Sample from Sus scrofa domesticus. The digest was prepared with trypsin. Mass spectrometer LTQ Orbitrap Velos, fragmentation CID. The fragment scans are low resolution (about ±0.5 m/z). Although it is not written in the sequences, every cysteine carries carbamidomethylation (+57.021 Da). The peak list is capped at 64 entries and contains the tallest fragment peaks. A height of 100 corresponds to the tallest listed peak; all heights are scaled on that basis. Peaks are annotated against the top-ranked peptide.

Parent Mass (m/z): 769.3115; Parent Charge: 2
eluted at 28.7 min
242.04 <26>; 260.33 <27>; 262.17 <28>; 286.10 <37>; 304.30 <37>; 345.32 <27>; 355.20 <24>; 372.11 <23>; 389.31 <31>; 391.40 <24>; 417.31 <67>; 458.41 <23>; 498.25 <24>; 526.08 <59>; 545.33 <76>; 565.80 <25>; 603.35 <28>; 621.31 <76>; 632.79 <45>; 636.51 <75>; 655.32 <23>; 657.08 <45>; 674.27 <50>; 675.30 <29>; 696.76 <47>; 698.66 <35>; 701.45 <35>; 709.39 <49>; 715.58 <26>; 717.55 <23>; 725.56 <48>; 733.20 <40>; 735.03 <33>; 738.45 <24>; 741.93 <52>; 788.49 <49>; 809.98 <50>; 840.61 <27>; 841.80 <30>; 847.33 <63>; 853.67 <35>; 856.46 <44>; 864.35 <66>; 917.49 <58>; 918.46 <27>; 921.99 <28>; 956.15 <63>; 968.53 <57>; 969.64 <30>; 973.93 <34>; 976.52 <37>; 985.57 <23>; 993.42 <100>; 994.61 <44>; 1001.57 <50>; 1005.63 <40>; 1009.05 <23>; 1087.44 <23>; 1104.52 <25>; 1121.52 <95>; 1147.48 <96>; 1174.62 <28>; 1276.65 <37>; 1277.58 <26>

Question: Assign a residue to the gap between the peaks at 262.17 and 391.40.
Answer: For a gap of 129.23, the match is glutamate (E), with residue mass 129.04.

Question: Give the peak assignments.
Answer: 262.17 y2+, 286.10 b3-H2O+, 304.30 b3+, 389.31 a4+, 391.40 y3+, 417.31 b4+, 545.33 b5+, 603.35 y5-H2O+, 621.31 y5+, 674.27 b6+, 675.30 b6+ isotope, 788.49 b7+, 864.35 y7+, 917.49 b8+, 918.46 b8+ isotope, 993.42 y8+, 994.61 y8+ isotope, 1104.52 y9-NH3+, 1121.52 y9+, 1147.48 b10+, 1276.65 b11+, 1277.58 b11+ isotope

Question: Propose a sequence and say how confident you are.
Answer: SSEIQENETEENE
Estimated confidence: 99%

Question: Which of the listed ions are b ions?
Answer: b3, b4, b5, b6, b7, b8, b10 and b11.

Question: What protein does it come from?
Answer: Sperm surface protein Sp17 (SPA17, A0A8D0M0X5), residues 141 to 153.